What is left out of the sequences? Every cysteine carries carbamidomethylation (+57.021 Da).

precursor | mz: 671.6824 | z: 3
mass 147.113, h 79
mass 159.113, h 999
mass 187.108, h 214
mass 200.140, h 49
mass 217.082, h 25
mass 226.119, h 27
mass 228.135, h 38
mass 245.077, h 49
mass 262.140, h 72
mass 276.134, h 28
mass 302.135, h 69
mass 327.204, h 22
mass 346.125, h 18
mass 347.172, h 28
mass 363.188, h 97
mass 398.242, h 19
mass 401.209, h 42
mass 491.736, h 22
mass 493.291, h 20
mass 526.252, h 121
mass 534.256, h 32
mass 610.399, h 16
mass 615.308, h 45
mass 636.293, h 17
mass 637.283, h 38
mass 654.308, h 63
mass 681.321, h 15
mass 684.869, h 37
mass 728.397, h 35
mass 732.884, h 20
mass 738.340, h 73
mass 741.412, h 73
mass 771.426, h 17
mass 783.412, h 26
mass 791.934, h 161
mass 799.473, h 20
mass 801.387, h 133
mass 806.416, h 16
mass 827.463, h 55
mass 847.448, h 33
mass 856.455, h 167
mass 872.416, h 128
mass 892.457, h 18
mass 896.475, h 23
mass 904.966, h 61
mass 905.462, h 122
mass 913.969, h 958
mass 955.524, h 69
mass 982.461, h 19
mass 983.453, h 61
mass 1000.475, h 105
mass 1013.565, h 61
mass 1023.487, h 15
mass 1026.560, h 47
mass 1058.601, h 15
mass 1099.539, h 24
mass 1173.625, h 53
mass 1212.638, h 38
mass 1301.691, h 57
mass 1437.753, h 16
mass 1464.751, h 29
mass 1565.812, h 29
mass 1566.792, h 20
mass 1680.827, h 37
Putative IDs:
1) SVDETLRLVQAFQYTDK, 99%
Modified residues: none | Chemical formula: C89H141N23O30 | Monoisotopic mass: 2012.0215 Da | Mass error: +1.9 ppm | Matched intensity: 79% | Bond coverage: 14 of 16 | Taxon: Mus musculus | Precursor neutral mass: 2012.025 Da | Stretches of unproven order: S1-V2, A11-F12
Assignments: y1 147.113; a2 159.113; b2 187.108; internal VQ-CO 200.140; internal TD 217.082; internal VQ 228.135; internal DE 245.077; y2 262.140; internal FQ 276.134; b3 302.135; internal DET 346.125; internal QAF 347.172; y3 363.188; b7^2 401.209; y8-H2O^2 491.736; y4 526.252; y5-NH3 637.283; y5 654.308; y11^2 684.869; y12^2 741.412; y13^2 791.934; y14-H2O^2 847.448; y14^2 856.455; y7 872.416; y15-H2O^2 904.966; y15-NH3^2 905.462; y15^2 913.969; y8-H2O 982.461; y8-NH3 983.453; y8 1000.475; b9 1013.565; y9 1099.539

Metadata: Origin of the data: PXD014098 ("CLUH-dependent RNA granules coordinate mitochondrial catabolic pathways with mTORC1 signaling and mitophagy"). Source organism: Mus musculus. Recorded for this sample: material: primary hepatocytes; genotype: liver-specific Cluh knockout. The proteins underwent trypsin digestion. Note that the data were acquired on Q Exactive with HCD fragmentation.